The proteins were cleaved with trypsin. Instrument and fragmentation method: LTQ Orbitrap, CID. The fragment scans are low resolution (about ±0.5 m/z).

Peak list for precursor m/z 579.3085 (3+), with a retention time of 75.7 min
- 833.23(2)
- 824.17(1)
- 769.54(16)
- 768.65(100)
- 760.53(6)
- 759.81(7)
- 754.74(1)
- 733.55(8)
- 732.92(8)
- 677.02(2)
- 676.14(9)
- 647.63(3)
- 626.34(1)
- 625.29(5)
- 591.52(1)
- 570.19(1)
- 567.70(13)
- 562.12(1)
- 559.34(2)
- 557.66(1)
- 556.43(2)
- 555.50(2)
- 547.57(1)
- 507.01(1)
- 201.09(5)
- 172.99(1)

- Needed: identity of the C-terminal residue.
  Lysine (K)

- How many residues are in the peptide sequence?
  17 residues in total.

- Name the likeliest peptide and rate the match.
  AEANGLAGVSKLPYSMK [0.99]

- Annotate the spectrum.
  201.09 is b2; 555.50 is y10^2; 625.29 is y5; 626.34 is y5 13C; 647.63 is y12^2; 676.14 is y13^2; 732.92 is y14^2; 768.65 is y15^2; 833.23 is y16^2